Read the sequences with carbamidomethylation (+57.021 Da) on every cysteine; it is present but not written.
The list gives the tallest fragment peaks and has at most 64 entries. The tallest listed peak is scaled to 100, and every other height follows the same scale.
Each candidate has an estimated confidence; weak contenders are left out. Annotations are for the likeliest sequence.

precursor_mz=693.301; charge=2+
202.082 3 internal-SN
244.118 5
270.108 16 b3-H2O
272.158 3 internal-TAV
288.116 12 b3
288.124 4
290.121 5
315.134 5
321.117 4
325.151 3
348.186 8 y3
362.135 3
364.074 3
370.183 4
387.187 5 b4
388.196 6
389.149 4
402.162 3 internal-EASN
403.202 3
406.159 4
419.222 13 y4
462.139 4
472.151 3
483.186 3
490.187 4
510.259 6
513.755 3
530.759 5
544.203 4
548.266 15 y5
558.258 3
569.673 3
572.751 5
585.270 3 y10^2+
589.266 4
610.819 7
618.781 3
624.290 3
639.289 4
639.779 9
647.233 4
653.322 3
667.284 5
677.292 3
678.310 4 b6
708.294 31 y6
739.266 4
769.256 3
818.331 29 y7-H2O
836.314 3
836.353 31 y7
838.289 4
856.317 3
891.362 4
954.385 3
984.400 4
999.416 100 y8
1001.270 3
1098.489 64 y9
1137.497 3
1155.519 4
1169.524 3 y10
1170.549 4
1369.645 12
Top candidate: DTAVYQCEASNK
ID confidence: 99%
Elemental formula: C56H88N16O23S
Matched intensity: 64%
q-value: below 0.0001
Residues whose order the peaks leave open: D1-T2, S10-K12

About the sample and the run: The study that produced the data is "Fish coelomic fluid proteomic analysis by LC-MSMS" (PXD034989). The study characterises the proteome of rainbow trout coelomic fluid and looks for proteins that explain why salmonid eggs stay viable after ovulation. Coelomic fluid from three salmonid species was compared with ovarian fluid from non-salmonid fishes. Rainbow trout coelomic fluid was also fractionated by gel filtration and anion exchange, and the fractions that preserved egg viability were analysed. Digestion: trypsin. The mass spectrometer used for acquisition was timsTOF Pro.